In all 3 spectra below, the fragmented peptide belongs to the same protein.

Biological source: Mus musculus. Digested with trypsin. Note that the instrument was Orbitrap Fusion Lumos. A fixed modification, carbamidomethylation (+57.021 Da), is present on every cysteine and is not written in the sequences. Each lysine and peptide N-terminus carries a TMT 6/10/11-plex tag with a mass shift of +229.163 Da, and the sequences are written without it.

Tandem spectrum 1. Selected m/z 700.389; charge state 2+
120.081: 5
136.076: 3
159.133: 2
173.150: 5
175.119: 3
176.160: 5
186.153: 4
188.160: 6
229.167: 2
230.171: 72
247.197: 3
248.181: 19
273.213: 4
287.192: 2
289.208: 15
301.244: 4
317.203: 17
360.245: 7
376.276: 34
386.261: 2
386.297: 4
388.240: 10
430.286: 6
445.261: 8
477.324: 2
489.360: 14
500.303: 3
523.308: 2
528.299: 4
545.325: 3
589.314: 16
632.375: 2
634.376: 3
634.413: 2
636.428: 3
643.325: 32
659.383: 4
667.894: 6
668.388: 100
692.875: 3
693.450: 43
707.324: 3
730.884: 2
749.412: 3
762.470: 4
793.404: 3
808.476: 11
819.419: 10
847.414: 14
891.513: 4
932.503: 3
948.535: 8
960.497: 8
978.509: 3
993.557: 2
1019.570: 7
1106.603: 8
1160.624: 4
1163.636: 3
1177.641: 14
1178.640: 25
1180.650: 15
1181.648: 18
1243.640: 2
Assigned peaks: y1+ = 376.276; y2+ = 489.360; y3+ = 636.428; y4+ = 693.450; y5+ = 808.476; b1+ = 317.203; b2+ = 388.240; b3+ = 445.261; b5+ = 707.324; y6-CH4SO+ = 891.513; y7-CH4SO+ = 948.535; y8-CH4SO+ = 1019.570; b4-CH4SO+ = 528.299; b5-CH4SO+ = 643.325; b7-CH4SO+ = 847.414; b8-CH4SO+ = 960.497; a1+ = 289.208; a2+ = 360.245; p-CH4SO++ = 668.388; imm(F) = 120.081; intact tag = 230.171
Best hit: SAGM(+15.99)DGFLK
Probability: 0.99

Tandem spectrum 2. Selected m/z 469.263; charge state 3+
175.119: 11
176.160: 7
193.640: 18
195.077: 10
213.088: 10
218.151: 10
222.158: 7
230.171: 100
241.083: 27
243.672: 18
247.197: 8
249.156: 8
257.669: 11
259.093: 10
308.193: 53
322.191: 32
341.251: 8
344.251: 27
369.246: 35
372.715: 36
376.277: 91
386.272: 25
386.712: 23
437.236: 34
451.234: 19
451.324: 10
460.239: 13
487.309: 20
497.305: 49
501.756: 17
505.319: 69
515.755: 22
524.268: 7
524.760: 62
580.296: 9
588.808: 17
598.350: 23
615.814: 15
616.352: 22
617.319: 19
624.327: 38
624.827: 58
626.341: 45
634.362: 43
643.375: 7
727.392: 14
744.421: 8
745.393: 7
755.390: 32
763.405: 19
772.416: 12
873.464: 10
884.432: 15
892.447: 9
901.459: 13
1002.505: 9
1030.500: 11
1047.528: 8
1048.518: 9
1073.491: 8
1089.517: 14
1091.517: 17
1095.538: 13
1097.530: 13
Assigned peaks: y1+ = 376.277; y2+ = 505.319; y3+ = 634.362; y4+ = 763.405; y5+ = 892.447; b1+ = 386.272; b1++ = 193.640; b2++ = 257.669; b3+ = 643.375; b3++ = 322.191; b4+ = 772.416; b4++ = 386.712; b5+ = 901.459; b5++ = 451.234; b6+ = 1030.500; b6++ = 515.755; y2-H2O+ = 487.309; y3-H2O+ = 616.352; y4-H2O+ = 745.393; y6-H2O+ = 1002.505; y6-H2O++ = 501.756; b2-NH3+ = 497.305; b2-NH3++ = 249.156; b3-NH3+ = 626.341; b4-NH3+ = 755.390; b5-NH3+ = 884.432; a4+ = 744.421; a5+ = 873.464; internal-EE-H2O = 241.083; internal-EE = 259.093; intact tag = 230.171
Best hit: RQEEEEK
Probability: 0.99

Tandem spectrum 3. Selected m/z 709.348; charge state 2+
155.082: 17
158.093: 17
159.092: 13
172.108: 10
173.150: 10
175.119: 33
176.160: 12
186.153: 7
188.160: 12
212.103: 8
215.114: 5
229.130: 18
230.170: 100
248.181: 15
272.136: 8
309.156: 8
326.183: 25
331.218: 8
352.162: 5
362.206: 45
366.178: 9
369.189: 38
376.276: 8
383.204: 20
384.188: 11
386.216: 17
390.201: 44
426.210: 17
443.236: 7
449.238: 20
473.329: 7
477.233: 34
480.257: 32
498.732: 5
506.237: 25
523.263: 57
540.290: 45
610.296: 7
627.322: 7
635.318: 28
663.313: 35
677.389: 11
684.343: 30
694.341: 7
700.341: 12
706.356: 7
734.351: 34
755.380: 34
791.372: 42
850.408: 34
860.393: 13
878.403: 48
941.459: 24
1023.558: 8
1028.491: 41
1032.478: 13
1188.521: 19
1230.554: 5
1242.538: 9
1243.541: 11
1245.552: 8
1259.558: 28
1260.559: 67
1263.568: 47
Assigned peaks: y1+ = 175.119; y4+ = 386.216; y5+ = 443.236; y6+ = 540.290; y7+ = 627.322; y8+ = 684.343; y9+ = 755.380; y10+ = 941.459; y11+ = 1028.491; b1+ = 390.201; b2+ = 477.233; b3+ = 663.313; b4+ = 734.351; b5+ = 791.372; b6+ = 878.403; b8+ = 1032.478; y1-NH3+ = 158.093; y2-NH3+ = 215.114; y3-NH3+ = 272.136; y4-NH3+ = 369.189; y5-NH3+ = 426.210; y6-NH3+ = 523.263; y7-NH3+ = 610.296; y11-NH3++ = 506.237; b6-H2O+ = 860.393; a1+ = 362.206; a2+ = 449.238; a3+ = 635.318; a4+ = 706.356; a6+ = 850.408; p-H2O++ = 700.341; internal-PG = 155.082; internal-GPG = 212.103; internal-PGPG = 309.156; internal-PGPGG = 366.178; imm(W) = 159.092; intact tag = 230.170
Best hit: CSWAGSPGPGGR
Probability: 0.99

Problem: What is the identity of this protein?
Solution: MAP7 domain-containing protein 2 (Map7d2, A2AG50).

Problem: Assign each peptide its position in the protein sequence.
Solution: SAGMDGFLK (64-72), CSWAGSPGPGGR (169-180), RQEEEEK (508-514).

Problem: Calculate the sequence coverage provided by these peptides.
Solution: Coverage = 28/781 residues = 4%.